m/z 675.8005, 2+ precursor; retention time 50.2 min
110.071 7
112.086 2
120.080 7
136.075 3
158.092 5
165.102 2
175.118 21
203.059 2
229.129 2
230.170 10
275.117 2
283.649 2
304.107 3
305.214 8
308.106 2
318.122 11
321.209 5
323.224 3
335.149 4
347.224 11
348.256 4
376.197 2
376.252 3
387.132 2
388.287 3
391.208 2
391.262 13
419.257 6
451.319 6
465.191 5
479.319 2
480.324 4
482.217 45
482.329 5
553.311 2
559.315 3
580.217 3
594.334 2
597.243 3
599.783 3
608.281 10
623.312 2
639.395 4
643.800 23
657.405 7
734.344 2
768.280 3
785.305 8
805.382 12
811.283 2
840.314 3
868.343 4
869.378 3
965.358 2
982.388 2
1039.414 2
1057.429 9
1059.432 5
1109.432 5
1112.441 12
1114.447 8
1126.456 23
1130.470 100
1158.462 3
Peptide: [TMTpro]-NM[Oxidation]GMDFC[Carbamidomethyl]R
Probability: 0.99
Formula: C48[13C]7H88N14[15N]2O17S3
Error: +1.0 ppm
Matched intensity: 39%
Cleavages seen: 7 of 7
Source protein: Procollagen-lysine,2-oxoglutarate 5-dioxygenase 2 (Plod2, Q9R0B9)
Measured neutral mass: 1349.586 Da
Order taken from the database: none
Fragment matches: 112.09 Imm-R-NH3 | 120.08 Imm-F | 158.09 y1-NH3 | 175.12 y1 | 305.21 intact tag | 318.12 y2-NH3 | 335.15 y2 | 391.26 a1 | 419.26 b1 | 465.19 y3-NH3 | 482.22 y3 | 559.32 b3-CH4SO | 580.22 y4-NH3 | 597.24 y4 | 623.31 b3 | 643.80 precursor-CH4SO^2 | 768.28 y6-NH3 | 785.31 y6 | 805.38 b5-CH4SO | 868.34 y7-CH4SO | 869.38 b5 | 1158.46 b7-H2O

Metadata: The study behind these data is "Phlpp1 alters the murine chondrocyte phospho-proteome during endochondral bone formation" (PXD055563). The sample was taken from Mus musculus. Conditions of this sample: material: chondrocytes; extract: total protein (unenriched); fraction: 09. Proteins were subjected to digestion with trypsin. Spectrometer: Orbitrap Fusion Lumos.